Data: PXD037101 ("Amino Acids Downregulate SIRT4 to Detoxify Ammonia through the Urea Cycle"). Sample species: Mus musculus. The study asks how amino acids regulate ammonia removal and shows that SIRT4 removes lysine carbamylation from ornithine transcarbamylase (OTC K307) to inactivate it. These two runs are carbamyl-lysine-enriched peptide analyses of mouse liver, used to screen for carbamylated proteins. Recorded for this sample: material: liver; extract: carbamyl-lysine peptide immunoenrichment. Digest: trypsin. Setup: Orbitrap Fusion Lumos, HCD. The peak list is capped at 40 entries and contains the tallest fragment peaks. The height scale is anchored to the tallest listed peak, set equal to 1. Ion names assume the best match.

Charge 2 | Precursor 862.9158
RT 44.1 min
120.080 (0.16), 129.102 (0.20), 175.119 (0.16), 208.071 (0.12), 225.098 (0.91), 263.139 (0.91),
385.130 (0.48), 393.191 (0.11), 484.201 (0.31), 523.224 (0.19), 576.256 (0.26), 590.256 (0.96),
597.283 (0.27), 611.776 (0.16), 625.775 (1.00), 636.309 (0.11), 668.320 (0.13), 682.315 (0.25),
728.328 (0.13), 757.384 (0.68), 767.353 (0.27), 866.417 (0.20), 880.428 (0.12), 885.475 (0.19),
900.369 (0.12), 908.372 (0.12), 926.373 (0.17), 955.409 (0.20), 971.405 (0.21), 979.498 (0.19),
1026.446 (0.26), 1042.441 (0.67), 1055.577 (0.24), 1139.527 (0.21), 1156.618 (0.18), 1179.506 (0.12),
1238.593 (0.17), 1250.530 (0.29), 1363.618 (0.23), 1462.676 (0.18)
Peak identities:
263.139  y2 +PF
225.098  b2 +SH
385.130  b3 +C(cam)
484.201  b4 +V
597.283  b5 +L
728.328  b6 +M
900.369  b8 +GD
971.405  b9 +A
1042.441  b10 +A
1179.506  b11 +H
590.256  b11^2
1250.530  b12 +A
625.775  b12^2
1363.618  b13 +I
682.315  b13^2
1462.676  b14 +V
979.498  y10-H2O
120.080  imm. F
Best match: SHC(cam)VLMGDAAHAIVPF
Match probability: 0.99
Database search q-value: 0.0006
Protein match: Kynurenine 3-monooxygenase (Kmo, Q91WN4)
Organism: Mus musculus
Precursor neutral mass: 1723.817 Da
Cleavage: one end was not made by the enzyme
Residues whose order the peaks leave open: S1-H2, G7-D8, P15-F16